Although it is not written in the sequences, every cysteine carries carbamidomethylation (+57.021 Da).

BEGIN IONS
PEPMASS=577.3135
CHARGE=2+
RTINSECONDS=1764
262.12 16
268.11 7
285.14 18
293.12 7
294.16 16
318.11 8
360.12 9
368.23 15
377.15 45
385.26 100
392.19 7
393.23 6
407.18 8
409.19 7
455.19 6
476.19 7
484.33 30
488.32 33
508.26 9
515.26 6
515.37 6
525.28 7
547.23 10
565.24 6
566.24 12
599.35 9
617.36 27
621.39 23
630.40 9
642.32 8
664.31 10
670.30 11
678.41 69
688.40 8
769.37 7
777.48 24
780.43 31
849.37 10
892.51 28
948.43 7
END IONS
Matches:
- NFDVGHVPLR | very high
Modified residues: none
Formula: C52H80N16O14
Neutral mass: 1152.612 Da
Stretches of unproven order: N1-F2, P8-R10
What each peak is:
ion	m/z
y3+	385.26
y6+	678.41
b3+	377.15
y4+	484.33
y8+	892.51
y7+	777.48
y5+	621.39
internal VGH	294.16
b2+	262.12
y3-NH3+	368.23
b6+	670.30
b3-NH3+	360.12
b7+	769.37
internal VGHV	393.23

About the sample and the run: The material is from Hordeum vulgare. Proteins were cut into peptides with trypsin. Note that the instrument was maXis.